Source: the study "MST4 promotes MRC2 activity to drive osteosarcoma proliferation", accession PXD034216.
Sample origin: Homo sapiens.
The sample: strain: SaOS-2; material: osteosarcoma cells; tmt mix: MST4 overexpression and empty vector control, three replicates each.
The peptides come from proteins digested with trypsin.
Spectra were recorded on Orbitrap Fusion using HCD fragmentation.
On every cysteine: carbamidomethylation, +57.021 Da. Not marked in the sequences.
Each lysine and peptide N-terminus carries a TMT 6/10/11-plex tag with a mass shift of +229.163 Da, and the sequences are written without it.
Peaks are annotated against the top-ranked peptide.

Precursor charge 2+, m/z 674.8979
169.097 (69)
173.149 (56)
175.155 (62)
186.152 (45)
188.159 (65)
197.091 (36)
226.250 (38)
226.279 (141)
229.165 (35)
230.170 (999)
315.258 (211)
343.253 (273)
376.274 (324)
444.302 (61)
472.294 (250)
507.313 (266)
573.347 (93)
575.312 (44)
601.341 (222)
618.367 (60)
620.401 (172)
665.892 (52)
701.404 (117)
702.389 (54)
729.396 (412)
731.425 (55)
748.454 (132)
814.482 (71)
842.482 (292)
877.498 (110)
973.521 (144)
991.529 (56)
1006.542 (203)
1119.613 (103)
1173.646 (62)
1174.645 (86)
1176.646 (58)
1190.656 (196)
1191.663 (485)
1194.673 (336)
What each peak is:
376.274 y1 +K
507.313 y2 +M
620.401 y3 +L
748.454 y4 +Q
877.498 y5 +E
1006.542 y6 +E
343.253 b1 +L
472.294 b2 +E
601.341 b3 +E
729.396 b4 +Q
842.482 b5 +L
973.521 b6 +M
731.425 y4-NH3
315.258 a1
444.302 a2
573.347 a3
701.404 a4
814.482 a5
665.892 prec-H2O++
230.170 cleaved tag
Shortlist:
1. LEEQLMK [99%]
PTMs: only the fixed ones; Chemical formula: C54[13C]8H107N11[15N]2O17S; Precursor error: -1.9 ppm; Matched intensity: 68%; Bonds covered: 6 of 6; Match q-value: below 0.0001; From protein: DNA topoisomerase 1 (TOP1, P11387); Protein positions: 694-700; Species: Homo sapiens; Precursor neutral mass: 1347.781 Da; Order not shown by the fragments: none